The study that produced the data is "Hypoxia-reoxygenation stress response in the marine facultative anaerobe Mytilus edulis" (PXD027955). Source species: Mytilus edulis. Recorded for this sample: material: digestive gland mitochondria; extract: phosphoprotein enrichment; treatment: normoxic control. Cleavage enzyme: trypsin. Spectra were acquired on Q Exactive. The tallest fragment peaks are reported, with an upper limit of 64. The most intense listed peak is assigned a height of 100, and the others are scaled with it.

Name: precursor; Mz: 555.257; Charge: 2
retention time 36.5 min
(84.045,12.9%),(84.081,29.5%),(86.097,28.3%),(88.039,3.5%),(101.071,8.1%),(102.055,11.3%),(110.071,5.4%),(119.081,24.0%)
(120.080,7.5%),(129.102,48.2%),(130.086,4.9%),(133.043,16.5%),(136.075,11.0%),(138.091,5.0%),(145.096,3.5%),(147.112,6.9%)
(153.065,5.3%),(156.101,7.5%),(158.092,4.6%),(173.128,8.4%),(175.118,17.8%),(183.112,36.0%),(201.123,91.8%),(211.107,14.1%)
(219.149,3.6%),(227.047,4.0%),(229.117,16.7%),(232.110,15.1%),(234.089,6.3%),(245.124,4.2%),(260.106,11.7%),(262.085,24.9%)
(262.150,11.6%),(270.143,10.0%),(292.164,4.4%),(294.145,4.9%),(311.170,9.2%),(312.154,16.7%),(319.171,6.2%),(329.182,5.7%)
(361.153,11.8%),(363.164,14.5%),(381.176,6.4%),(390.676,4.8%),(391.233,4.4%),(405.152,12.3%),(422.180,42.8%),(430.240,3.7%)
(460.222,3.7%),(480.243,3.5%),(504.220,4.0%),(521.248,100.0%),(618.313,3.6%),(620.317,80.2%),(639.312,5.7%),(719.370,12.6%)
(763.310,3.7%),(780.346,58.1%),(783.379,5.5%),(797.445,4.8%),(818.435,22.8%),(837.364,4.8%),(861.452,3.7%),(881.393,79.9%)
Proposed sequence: EVTC(cam)VVC(cam)SR
Reliability: confident, 99%
Modifications: carbamidomethylation on C4 and carbamidomethylation on C7
Formula: C43H76N14O16S2
Calculated monoisotopic mass: 1108.5005 Da
Intensity explained: 63%
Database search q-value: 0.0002
From protein: Uncharacterized protein (MEDL_42091, A0A8S3TG42)
Organism: Mytilus edulis
Observed mass: 1108.499 Da
Stretches of unproven order: E1-V2
Peak identities:
84.05,E-H2O immonium
102.06,a1
133.04,C(cam) immonium
158.09,y1-NH3
175.12,y1
201.12,a2
211.11,b2-H2O
229.12,b2
232.11,internal C(cam)V-CO
234.09,internal TC(cam)-CO
245.12,y2-NH3
260.11,internal C(cam)V
262.09,internal TC(cam)
262.15,y2
312.15,b3-H2O
361.15,internal VTC(cam)
390.68,y6 2+
405.15,y3-NH3
422.18,y3
460.22,internal VTC(cam)V
504.22,y4-NH3
521.25,y4
620.32,y5
780.35,y6
881.39,y7
Likely co-fragmented peptide: YKVTALDGSR (2+), giving b2 292.16, y3 319.17, b3 391.23, y7 719.37, y8 818.44